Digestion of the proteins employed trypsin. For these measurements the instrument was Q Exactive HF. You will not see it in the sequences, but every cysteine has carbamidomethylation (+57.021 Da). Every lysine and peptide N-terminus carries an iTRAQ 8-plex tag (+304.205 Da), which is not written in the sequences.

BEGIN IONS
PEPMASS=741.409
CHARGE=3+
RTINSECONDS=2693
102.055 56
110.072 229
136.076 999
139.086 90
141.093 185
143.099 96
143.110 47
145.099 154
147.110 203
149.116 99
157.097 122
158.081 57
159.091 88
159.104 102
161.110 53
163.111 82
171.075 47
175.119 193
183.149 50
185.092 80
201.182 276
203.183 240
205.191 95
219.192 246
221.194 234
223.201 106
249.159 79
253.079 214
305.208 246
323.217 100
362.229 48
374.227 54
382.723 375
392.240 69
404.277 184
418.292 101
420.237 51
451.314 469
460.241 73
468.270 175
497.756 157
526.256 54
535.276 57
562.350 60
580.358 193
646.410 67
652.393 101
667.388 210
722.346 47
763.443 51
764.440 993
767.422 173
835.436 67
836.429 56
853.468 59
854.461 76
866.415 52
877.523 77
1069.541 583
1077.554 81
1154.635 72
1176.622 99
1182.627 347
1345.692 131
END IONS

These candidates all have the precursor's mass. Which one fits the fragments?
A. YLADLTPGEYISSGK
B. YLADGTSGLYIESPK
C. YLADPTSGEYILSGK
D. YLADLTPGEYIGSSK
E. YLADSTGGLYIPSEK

E

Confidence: firm
Fragment annotation:
102.055,imm E
136.076,imm Y
157.097,PS-CO internal
185.092,PS internal
382.723,y_4²⁺
451.314,y_1
468.270,b_1
562.350,y_2-H2O
580.358,y_2
652.393,b_3
667.388,y_3
764.440,y_4
767.422,b_4
854.461,b_5
877.523,y_5
1069.541,b_8
1154.635,a_9
1182.627,b_9
1345.692,b_10